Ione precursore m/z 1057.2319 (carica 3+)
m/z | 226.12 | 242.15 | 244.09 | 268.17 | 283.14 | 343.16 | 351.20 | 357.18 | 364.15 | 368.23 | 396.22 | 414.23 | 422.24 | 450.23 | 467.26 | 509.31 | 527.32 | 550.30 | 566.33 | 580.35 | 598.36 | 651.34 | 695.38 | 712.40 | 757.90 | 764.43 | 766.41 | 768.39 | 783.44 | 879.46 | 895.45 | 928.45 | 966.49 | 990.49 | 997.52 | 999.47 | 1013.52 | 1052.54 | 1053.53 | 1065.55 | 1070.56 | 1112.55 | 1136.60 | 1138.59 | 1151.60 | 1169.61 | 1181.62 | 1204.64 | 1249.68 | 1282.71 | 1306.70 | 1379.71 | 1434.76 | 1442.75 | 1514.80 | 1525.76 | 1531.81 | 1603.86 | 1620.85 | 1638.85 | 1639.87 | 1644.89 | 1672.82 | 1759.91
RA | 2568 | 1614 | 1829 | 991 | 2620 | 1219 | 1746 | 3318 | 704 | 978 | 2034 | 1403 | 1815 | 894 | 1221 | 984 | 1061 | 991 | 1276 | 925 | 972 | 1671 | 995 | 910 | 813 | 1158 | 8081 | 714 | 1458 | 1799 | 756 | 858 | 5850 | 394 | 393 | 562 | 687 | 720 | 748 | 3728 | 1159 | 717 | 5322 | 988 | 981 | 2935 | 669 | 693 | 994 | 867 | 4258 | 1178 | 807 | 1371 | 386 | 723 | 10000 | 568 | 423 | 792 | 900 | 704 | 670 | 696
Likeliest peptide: ATLQLANAETGVIQDLPQGLAVSDLTQAFGK
Conf.: almost certain, 99%
Other contenders: -
PTMs: none
Matched intensity: 85%
Cleavages seen: 25 of 30
From protein: Cysteine desulfurase (Pden_3963, A1B935)
Order not shown by the fragments: A1-L3, E9-T10, F29-K31
Fragment assignments: y3 +FGK 351.20, y4 +A 422.24, y5 +Q 550.30, y6 +T 651.34, y7 +L 764.43, y8 +D 879.46, y9 +S 966.49, y10 +V 1065.55, y11 +A 1136.60, y12 +L 1249.68, y13 +G 1306.70, y14 +Q 1434.76, y15 +P 1531.81, y15^2 766.41, y16 +L 1644.89, y17 +D 1759.91, y28^2 1442.75, b4 414.23, b5 +L 527.32, b6 +A 598.36, b7 +N 712.40, b8 +A 783.44, b10 +ET 1013.52, b11 +G 1070.56, b12 +V 1169.61, b13 +I 1282.71, y15-NH3^2 757.90, b3-H2O 268.17, b4-H2O 396.22, b5-H2O 509.31, b6-H2O 580.35, b7-NH3 695.38, b9-NH3 895.45, b11-H2O 1052.54, b11-NH3 1053.53, b12-H2O 1151.60, b16-H2O 1620.85, int PQ 226.12, int LQ 242.15, int QD 244.09, int PQG 283.14, int IQD 357.18, int PQGLA 467.26, int PQGLAV 566.33

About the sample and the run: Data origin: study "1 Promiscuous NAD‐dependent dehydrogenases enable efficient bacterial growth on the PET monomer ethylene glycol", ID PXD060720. The sample material stems from Paracoccus denitrificans SD1. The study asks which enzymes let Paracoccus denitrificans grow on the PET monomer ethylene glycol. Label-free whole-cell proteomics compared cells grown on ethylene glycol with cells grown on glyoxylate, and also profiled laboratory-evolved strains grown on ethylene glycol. Protein digestion was performed with trypsin. Run on Orbitrap Exploris 480, fragmented with HCD.